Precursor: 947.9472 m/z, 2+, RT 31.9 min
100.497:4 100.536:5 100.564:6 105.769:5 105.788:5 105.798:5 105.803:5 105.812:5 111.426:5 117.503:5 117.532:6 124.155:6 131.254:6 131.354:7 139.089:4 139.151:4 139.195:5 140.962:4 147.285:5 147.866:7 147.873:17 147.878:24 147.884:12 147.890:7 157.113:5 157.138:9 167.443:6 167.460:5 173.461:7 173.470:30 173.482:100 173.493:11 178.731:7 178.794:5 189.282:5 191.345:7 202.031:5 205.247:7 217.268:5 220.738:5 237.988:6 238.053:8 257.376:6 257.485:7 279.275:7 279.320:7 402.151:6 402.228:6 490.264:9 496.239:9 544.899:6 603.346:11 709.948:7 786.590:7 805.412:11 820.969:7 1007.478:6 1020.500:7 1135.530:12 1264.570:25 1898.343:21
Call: ELSTTVEDSQSDIGSQAK
Estimated confidence: 90%
Next best: n/a
Modified residues: none
Mass error: -0.3 ppm
Intensity explained: 13%
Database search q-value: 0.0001
Species: Nitratidesulfovibrio vulgaris
Measured neutral mass: 1893.880 Da
What each peak is: 490.264 [y5], 603.346 [y6], 805.412 [y8], 1020.500 [y10], 1135.530 [y11], 1264.570 [y12]

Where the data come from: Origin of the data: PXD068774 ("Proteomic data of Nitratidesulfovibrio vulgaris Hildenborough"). Sample organism: Nitratidesulfovibrio vulgaris str. Hildenborough. Proteolysis: trypsin. Fragmentation by HCD; spectra measured on Orbitrap Fusion.